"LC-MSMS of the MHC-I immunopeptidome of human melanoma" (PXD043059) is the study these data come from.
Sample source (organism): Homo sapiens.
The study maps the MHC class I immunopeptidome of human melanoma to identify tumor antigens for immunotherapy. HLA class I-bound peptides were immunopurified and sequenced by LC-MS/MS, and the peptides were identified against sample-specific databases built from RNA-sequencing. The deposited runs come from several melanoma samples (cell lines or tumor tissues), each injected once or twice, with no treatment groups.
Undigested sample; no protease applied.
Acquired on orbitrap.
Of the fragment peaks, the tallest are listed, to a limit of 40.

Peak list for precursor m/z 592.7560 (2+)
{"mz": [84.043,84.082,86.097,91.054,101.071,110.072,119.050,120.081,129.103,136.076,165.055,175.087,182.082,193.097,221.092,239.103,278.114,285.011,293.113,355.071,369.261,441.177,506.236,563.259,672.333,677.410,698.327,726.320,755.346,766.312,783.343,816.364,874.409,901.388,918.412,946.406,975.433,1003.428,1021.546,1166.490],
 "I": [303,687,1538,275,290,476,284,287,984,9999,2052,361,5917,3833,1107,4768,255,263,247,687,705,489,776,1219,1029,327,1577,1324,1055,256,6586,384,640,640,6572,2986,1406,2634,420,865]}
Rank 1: RGYEGYGYGY, secure
Modified residues: none
Elemental formula: C55H69N13O17
Theoretical neutral mass: 1183.4934 Da
Error: +3.4 ppm
Bonds covered: 6 of 9
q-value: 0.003
Protein's organism: Homo sapiens
Neutral mass: 1183.497 Da
Residues the ladder does not order: R1-E4
Assigned peaks: 84.043 immonium E-H2O | 136.076 immonium Y | 182.082 y1+ | 221.092 y2-H2O+ | 239.103 y2+ | 278.114 internal GYG | 293.113 internal YE | 441.177 y4-H2O+ | 506.236 b4+ | 563.259 b5+ | 698.327 a6+ | 726.320 b6+ | 755.346 a7+ | 766.312 b7-NH3+ | 783.343 b7+ | 918.412 a8+ | 946.406 b8+ | 975.433 a9+ | 1003.428 b9+